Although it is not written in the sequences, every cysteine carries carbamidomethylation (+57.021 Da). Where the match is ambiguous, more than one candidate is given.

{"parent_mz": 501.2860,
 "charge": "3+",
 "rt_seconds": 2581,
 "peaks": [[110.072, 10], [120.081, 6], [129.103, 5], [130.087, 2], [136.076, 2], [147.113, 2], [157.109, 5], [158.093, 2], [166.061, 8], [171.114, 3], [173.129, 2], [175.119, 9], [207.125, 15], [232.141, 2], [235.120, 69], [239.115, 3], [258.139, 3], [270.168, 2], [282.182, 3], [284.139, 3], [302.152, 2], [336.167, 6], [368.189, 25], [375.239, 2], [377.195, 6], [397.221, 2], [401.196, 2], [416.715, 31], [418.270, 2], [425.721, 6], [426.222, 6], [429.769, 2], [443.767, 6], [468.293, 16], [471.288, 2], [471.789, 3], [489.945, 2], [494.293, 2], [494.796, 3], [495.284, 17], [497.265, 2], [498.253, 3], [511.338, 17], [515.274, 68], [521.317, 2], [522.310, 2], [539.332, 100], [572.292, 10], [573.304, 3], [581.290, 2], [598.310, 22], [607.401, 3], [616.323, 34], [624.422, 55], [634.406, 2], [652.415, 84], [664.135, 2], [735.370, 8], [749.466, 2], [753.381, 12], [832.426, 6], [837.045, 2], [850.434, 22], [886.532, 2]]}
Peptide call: RTPLAIPHTPWGR, 99%
PTMs: none | Elemental formula: C69H108N22O16 | Monoisotopic mass: 1500.8314 Da | Mass error: +3.2 ppm | Source protein: Protein phosphatase 1 regulatory subunit 15A (PPP1R15A, O75807) | Protein positions: 65-77 | Species: Homo sapiens | Order not shown by the fragments: R1-L4, P10-W11
Fragment annotation:
- 110.07: imm H
- 157.11: y1-H2O
- 158.09: y1-NH3
- 175.12: y1
- 207.13: internal PH-CO
- 232.14: y2
- 235.12: internal PH
- 239.12: internal HT
- 258.14: y4++
- 270.17: b5++
- 282.18: internal PLA
- 284.14: internal PW
- 336.17: internal PHT
- 368.19: y6-H2O++
- 375.24: b7++
- 377.20: y6++
- 401.20: y3-NH3
- 416.72: y7-H2O++
- 425.72: y7++
- 426.22: y7++ 13C
- 443.77: b8++
- 468.29: b4
- 494.29: b9++
- 494.80: b9++ 13C
- 495.28: precursor-H2O+++
- 497.27: y4-H2O
- 511.34: a5
- 515.27: y4
- 521.32: b5-H2O
- 522.31: b5-NH3
- 539.33: b5
- 598.31: y5-H2O
- 616.32: y5
- 624.42: a6
- 634.41: b6-H2O
- 652.42: b6
- 735.37: y6-H2O
- 749.47: b7
- 753.38: y6
- 832.43: y7-H2O
- 850.43: y7
- 886.53: b8

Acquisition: The sample is from Homo sapiens. Fragmentation: HCD.